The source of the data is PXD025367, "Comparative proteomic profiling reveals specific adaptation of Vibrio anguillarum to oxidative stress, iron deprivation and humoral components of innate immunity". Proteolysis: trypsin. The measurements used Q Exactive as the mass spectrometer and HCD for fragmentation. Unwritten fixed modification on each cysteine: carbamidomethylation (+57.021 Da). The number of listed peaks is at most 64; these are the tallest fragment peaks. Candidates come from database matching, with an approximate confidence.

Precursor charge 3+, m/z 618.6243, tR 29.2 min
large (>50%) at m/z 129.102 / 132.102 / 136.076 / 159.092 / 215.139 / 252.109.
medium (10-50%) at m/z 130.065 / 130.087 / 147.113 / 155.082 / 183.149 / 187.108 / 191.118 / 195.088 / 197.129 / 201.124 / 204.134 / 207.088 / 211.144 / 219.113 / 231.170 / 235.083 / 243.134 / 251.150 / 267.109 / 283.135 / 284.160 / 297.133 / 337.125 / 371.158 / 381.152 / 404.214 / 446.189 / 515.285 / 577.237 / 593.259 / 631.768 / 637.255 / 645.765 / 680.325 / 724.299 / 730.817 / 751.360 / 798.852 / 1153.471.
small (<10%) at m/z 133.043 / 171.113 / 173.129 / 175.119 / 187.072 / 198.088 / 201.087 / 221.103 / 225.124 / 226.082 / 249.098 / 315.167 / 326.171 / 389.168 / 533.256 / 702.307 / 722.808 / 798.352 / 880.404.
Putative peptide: HNHGFMWNEHLGYVL
Estimated confidence: 99%
Chemical formula: C86H116N24O21S
Monoisotopic mass: 1852.8468 Da
Mass error: +2.3 ppm
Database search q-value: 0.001
Observed mass: 1852.851 Da
Specificity: one end was not made by the enzyme
Peak identities: 132.10 (y(1)), 136.08 (Imm-Y), 159.09 (Imm-W), 171.11 (int LG), 195.09 (b(3)++), 231.17 (y(2)), 235.08 (b(2)-NH3), 249.10 (int EH-H2O), 251.15 (int HL), 252.11 (b(2)), 267.11 (int EH), 297.13 (b(5)++), 371.16 (b(3)-H2O), 381.15 (int NEH), 389.17 (b(3)), 446.19 (b(4)), 577.24 (b(9)++), 593.26 (b(5)), 637.26 (b(10)-NH3++), 645.77 (b(10)++), 702.31 (b(11)++), 724.30 (b(6)), 730.82 (b(12)++), 1153.47 (b(9))